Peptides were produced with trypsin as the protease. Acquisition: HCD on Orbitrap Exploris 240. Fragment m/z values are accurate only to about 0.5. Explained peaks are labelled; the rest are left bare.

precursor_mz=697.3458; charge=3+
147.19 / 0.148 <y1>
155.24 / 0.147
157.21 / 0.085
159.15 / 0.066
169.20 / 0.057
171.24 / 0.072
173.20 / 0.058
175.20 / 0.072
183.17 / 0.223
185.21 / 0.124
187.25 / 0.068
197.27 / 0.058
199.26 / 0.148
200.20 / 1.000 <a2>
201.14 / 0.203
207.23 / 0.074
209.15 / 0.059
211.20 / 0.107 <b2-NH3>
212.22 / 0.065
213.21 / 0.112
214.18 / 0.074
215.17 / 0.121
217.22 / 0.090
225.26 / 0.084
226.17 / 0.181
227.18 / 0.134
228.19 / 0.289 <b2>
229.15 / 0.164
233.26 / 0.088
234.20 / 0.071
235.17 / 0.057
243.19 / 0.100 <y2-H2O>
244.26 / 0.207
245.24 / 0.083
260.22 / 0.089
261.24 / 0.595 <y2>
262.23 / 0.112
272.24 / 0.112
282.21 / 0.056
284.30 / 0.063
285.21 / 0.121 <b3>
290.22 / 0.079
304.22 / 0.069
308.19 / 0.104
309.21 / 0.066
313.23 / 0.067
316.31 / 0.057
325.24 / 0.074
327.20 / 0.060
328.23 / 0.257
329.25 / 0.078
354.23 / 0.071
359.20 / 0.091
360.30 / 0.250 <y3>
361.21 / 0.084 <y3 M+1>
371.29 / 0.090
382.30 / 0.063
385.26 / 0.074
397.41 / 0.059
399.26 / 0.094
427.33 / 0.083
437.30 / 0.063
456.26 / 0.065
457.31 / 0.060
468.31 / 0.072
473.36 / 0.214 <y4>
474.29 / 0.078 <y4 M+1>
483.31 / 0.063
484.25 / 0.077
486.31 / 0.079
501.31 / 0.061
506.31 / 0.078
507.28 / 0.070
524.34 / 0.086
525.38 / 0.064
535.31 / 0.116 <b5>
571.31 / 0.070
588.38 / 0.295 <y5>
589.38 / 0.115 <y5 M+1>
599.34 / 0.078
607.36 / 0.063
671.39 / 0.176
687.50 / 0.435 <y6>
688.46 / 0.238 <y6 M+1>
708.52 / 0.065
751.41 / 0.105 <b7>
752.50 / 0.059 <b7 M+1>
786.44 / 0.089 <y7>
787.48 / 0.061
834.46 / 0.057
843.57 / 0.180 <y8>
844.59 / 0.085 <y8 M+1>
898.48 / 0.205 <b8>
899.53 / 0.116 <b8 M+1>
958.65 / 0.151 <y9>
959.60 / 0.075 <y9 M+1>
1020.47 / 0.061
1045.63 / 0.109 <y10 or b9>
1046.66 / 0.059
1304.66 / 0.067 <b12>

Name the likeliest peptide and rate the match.
1. NLGIHSEM(ox)FSDGVVDLVNK [99%]

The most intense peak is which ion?
m/z 200.20 = a2; the first 2 residues (NL), charge 1+, minus CO.

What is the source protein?
Uncharacterized protein LOC409180 isoform X1 (LOC409180, A0A7M7IMH5), residues 277 to 295.

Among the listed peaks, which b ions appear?
b2, b3, b5, b7, b8 and b12.